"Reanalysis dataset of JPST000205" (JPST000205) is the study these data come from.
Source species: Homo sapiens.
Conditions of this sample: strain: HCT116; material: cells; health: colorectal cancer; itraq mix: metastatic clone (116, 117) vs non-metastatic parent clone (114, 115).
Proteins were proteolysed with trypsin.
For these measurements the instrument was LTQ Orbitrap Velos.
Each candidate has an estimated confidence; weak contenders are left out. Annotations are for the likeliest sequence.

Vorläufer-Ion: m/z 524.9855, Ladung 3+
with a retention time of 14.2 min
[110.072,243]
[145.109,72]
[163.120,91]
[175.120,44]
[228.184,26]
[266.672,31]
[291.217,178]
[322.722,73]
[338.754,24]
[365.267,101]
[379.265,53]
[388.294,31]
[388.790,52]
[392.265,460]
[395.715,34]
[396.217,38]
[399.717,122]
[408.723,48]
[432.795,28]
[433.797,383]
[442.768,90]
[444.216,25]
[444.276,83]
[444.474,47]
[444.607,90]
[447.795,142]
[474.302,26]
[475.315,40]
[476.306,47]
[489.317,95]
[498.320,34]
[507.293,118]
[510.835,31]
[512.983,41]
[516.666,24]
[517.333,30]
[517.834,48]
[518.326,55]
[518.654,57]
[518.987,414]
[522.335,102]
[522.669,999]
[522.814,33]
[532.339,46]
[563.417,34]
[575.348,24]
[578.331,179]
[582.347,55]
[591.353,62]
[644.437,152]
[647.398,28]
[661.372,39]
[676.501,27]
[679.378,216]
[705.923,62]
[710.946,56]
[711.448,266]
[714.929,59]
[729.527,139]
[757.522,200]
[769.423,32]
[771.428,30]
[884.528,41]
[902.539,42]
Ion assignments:
mz,ion
110.072,immonium H
145.109,intact tag
291.217,y1
322.722,b4++
379.265,b5++
392.265,y2
399.717,y6-H2O++
408.723,y6++
447.795,b6++
489.317,b7-H2O++
498.320,b7++
507.293,y3
518.987,precursor-H2O+++
578.331,y4
582.347,b9-H2O++
591.353,b9++
644.437,b4
661.372,y5-H2O
679.378,y5
729.527,a5
757.522,b5
Candidates, best first: {"(+144.10)-IK(+144.10)GGIHTADTK(+144.10)": "99%"}
Elemental formula: C61[13C]9H121N18[15N]3O19
Cleavages seen: 7 of 10
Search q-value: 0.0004
Taxon: Homo sapiens
Precursor neutral mass: 1571.935 Da
Order not fixed by the main ion series: I1-G4